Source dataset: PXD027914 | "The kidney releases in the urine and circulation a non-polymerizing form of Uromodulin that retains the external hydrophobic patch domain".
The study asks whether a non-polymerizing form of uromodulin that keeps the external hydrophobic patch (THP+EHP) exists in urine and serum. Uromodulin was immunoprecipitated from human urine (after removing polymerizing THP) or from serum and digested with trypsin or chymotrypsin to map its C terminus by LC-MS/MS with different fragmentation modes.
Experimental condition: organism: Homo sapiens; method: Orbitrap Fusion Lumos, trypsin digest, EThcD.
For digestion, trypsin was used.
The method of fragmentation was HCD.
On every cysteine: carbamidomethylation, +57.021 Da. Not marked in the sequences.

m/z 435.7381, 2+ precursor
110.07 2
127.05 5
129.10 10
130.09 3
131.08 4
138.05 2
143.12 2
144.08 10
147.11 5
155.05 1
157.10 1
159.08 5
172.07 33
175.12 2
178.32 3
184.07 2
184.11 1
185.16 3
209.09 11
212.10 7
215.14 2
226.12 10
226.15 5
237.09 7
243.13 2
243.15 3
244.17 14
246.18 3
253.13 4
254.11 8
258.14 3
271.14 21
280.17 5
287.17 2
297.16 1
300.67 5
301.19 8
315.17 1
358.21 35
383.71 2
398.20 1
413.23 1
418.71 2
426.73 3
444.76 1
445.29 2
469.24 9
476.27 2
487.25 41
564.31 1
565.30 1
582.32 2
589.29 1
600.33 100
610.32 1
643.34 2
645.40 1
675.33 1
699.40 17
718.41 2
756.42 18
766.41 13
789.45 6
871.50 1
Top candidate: NGVIEGGPK, near certain, 99%
Modified residues: none
Molecular formula: C37H63N11O13
Mass error: +1.1 ppm
Matched intensity: 76%
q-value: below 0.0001
Precursor neutral mass: 869.462 Da
Ion assignments: 600.33 (y6); 487.25 (y5); 358.21 (y4); 172.07 (b2); 271.14 (b3); 756.42 (y8); 699.40 (y7); 244.17 (y2); 144.08 (a2); 129.10 (y1-H2O); 469.24 (y5-H2O); 301.19 (y3); 254.11 (b3-NH3); 212.10 (int(GGP)); 300.67 (y6++); 226.15 (y2-H2O); 147.11 (y1); 253.13 (b3-H2O); 243.15 (a3); 426.73 (precursor-H2O++); 130.09 (y1-NH3); 243.13 (int(IE)); 582.32 (y6-H2O); 215.14 (int(IE-CO)); 155.05 (b2-NH3); 157.10 (int(GV))